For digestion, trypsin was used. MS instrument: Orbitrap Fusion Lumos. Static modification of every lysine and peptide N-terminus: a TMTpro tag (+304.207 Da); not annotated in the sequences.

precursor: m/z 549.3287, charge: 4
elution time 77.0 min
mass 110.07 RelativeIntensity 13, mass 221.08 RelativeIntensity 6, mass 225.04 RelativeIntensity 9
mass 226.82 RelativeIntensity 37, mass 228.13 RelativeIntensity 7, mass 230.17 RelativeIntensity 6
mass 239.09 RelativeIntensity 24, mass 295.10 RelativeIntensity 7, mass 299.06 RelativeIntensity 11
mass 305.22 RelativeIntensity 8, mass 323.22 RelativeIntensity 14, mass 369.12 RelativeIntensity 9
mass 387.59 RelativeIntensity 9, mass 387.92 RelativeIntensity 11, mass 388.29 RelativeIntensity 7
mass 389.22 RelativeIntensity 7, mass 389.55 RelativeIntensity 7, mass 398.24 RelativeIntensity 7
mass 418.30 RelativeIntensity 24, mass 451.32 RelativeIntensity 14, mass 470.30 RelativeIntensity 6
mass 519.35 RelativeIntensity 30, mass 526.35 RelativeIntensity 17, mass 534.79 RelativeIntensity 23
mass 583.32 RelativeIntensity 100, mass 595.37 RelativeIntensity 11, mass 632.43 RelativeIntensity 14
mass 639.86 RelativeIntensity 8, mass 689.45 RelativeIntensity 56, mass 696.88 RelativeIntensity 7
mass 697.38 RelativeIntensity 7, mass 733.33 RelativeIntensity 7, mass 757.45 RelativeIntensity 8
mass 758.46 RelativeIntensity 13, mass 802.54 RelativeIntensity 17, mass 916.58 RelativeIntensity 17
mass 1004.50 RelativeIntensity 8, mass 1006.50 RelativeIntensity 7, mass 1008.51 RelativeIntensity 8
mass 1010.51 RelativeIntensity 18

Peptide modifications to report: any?
No, nothing to report.

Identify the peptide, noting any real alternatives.
1. ITIGLNLPSGEMGRK [0.99]

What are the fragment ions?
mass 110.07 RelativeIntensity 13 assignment ?, mass 221.08 RelativeIntensity 6 assignment ?, mass 225.04 RelativeIntensity 9 assignment ?
mass 226.82 RelativeIntensity 37 assignment ?, mass 228.13 RelativeIntensity 7 assignment internal-LN, mass 230.17 RelativeIntensity 6 assignment ?
mass 239.09 RelativeIntensity 24 assignment ?, mass 295.10 RelativeIntensity 7 assignment ?, mass 299.06 RelativeIntensity 11 assignment ?
mass 305.22 RelativeIntensity 8 assignment intact tag, mass 323.22 RelativeIntensity 14 assignment ?, mass 369.12 RelativeIntensity 9 assignment ?
mass 387.59 RelativeIntensity 9 assignment ?, mass 387.92 RelativeIntensity 11 assignment ?, mass 388.29 RelativeIntensity 7 assignment ?
mass 389.22 RelativeIntensity 7 assignment y8+++, mass 389.55 RelativeIntensity 7 assignment y8+++ iso1, mass 398.24 RelativeIntensity 7 assignment y4++
mass 418.30 RelativeIntensity 24 assignment b1+, mass 451.32 RelativeIntensity 14 assignment y1+, mass 470.30 RelativeIntensity 6 assignment ?
mass 519.35 RelativeIntensity 30 assignment b2+, mass 526.35 RelativeIntensity 17 assignment ?, mass 534.79 RelativeIntensity 23 assignment y7++
mass 583.32 RelativeIntensity 100 assignment y8++, mass 595.37 RelativeIntensity 11 assignment ?, mass 632.43 RelativeIntensity 14 assignment b3+
mass 639.86 RelativeIntensity 8 assignment y9++, mass 689.45 RelativeIntensity 56 assignment b4+, mass 696.88 RelativeIntensity 7 assignment y10++
mass 697.38 RelativeIntensity 7 assignment y10++ iso1, mass 733.33 RelativeIntensity 7 assignment ?, mass 757.45 RelativeIntensity 8 assignment ?
mass 758.46 RelativeIntensity 13 assignment ?, mass 802.54 RelativeIntensity 17 assignment b5+, mass 916.58 RelativeIntensity 17 assignment b6+
mass 1004.50 RelativeIntensity 8 assignment ?, mass 1006.50 RelativeIntensity 7 assignment ?, mass 1008.51 RelativeIntensity 8 assignment ?
mass 1010.51 RelativeIntensity 18 assignment ?

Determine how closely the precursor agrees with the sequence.
The expected m/z is 549.3273, making the error +2.6 ppm.

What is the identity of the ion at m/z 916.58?
Identity of m/z 916.58: b6+ - the first 6 residues (ITIGLN), charge 1+.